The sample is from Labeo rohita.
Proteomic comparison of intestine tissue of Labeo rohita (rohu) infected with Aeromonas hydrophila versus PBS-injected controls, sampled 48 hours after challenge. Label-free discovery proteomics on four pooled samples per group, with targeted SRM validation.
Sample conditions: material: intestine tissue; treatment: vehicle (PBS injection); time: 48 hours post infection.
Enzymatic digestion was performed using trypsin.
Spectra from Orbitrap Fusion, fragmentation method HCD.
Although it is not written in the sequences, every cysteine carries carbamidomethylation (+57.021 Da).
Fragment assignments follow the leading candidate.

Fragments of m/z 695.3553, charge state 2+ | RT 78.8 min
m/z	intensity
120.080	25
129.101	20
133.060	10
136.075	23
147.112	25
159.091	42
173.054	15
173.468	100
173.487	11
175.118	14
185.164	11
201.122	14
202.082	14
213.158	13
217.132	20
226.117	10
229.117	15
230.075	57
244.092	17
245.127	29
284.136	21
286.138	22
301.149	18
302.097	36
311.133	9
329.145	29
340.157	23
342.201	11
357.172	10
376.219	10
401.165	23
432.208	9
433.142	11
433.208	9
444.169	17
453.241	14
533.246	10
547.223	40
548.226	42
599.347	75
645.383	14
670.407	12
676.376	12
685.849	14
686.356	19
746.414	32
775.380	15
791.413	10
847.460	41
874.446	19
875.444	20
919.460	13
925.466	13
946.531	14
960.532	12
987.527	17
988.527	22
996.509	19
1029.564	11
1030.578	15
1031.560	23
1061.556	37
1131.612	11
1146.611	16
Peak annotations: 147.112 (y1 +K), 599.347 (y5), 746.414 (y6 +F), 847.460 (y7 +T), 946.531 (y8 +V), 1061.556 (y9 +D), 230.075 (b2 +(carb)-DA), 329.145 (b3 +V), 444.169 (b4 +D), 129.101 (y1-18), 311.133 (b3-18), 202.082 (a2), 301.149 (a3), 286.138 (internal AVD), 340.157 (internal PQN), 453.241 (internal PQNI), 120.080 (immonium F)
Ranked matches: {"(carb)-DAVDVTFPQNIK": "70%"}
Precursor neutral mass: 1388.696 Da